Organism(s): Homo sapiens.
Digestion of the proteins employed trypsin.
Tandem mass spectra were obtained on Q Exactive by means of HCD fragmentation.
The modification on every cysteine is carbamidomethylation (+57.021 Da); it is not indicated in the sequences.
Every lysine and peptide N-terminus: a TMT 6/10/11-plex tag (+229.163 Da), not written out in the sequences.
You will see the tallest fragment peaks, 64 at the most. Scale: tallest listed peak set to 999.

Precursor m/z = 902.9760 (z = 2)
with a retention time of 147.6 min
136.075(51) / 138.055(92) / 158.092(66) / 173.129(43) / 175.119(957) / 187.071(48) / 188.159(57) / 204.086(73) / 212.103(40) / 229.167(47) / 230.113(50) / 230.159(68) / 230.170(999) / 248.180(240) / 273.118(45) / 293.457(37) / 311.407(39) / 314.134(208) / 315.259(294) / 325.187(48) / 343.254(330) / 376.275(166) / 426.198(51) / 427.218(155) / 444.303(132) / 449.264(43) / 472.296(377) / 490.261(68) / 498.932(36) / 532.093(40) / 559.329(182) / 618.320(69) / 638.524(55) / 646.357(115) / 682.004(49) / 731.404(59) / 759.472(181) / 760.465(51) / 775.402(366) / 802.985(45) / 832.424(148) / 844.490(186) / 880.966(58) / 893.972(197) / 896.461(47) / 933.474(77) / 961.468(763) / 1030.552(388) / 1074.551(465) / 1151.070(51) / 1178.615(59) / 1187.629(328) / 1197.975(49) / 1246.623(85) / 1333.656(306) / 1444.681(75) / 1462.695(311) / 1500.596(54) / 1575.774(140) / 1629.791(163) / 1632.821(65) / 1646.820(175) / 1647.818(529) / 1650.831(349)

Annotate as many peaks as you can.
  175.12 y1
  490.26 y4
  618.32 y5
  731.40 y6
  844.49 y7
  1030.55 y9
  1246.62 y11
  1333.66 y12
  1462.70 y13
  343.25 b1
  472.30 b2
  559.33 b3
  646.36 b4
  775.40 b5
  832.42 b6
  961.47 b7
  1074.55 b8
  1187.63 b9
  158.09 y1-NH3
  273.12 y2-NH3
  1444.68 y13-H2O
  315.26 a1
  444.30 a2
  933.47 a7
  893.97 precursor-H2O^2+
  187.07 int EG
  212.10 int QT-H2O
  230.11 int QT
  230.17 cleaved tag

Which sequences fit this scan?
* LESSEGEIIQTVDR (prob. 0.99)

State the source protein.
Protein SCAF11 (SCAF11, Q99590), residues 611 to 624.